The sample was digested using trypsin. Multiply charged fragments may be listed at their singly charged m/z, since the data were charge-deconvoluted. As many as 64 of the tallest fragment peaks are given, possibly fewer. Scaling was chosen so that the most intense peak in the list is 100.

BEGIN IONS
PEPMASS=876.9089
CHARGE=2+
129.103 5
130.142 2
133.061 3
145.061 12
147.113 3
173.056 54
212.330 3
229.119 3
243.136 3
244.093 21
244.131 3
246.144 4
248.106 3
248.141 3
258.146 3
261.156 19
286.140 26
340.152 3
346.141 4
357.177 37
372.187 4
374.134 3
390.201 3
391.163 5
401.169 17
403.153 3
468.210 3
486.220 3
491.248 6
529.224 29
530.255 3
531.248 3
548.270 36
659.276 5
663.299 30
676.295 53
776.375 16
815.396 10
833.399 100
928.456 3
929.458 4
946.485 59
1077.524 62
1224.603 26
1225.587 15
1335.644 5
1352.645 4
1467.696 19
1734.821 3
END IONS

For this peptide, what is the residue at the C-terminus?
Lysine, written K.

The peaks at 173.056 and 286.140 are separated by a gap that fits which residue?
Gap: 113.084 | Match: leucine or isoleucine (L/I) | Residue mass: 113.084

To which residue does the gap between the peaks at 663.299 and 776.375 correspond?
That is a gap of 113.076, so it matches leucine or isoleucine (L/I) (residue mass 113.084).

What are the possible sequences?
(carb)-EIDQFMLGLDGTENK
P(correct): 0.90
Alternative assignments: none

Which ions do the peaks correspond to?
147.113 y1 | 261.156 y2 | 390.201 y3 | 491.248 y4 | 548.270 y5 | 663.299 y6 | 776.375 y7 | 833.399 y8 | 946.485 y9 | 1077.524 y10 | 1224.603 y11 | 1352.645 y12 | 1467.696 y13 | 173.056 b1 | 286.140 b2 | 401.169 b3 | 529.224 b4 | 676.295 b5 | 129.103 y1-H2O | 244.131 y2-NH3 | 372.187 y3-H2O | 530.255 y5-H2O | 531.248 y5-NH3 | 815.396 y8-H2O | 929.458 y9-NH3 | 1335.644 y12-NH3 | 659.276 b5-NH3 | 145.061 a1 | 258.146 a2 | 229.119 int ID | 244.093 int DQ | 357.177 int IDQ | 391.163 int DQF

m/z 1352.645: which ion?
Identity of m/z 1352.645: y12 - the last 12 residues (QFMLGLDGTENK), charge 1+.

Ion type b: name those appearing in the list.
b1, b2, b3, b4 and b5.

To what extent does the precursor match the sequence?
The mass error is -0.2 ppm, as the calculated m/z is 876.9091.